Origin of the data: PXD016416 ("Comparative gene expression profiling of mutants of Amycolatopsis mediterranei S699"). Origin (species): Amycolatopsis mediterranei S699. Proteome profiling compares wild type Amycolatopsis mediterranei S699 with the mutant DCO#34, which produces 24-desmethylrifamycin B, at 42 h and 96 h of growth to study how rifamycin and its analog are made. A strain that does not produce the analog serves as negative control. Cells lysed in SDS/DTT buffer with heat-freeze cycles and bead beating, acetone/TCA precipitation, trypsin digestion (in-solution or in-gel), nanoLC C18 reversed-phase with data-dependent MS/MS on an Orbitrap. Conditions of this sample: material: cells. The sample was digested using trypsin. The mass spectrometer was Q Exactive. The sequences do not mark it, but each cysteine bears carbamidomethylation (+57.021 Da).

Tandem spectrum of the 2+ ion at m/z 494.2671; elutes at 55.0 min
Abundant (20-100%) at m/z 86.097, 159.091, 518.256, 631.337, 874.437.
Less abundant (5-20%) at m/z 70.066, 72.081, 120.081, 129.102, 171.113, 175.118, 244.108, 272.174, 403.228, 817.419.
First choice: IGWIDLDR
Conf.: firm, 99%
PTMs: none
Chemical formula: C45H70N12O13
Error: +1.1 ppm
Explained intensity: 88%
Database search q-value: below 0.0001
Protein match: Prolyl oligopeptidase (RAM_12210, A0A9R0NUM7)
Protein positions: 165-172
Order not fixed by the main ion series: L6-D7
Marked peaks: 86.097 imm(L/I), 874.437 y_7, 159.091 imm(W), 631.337 y_5, 518.256 y_4, 175.118 y_1, 244.108 int GW, 817.419 y_6, 403.228 y_3, 171.113 b_2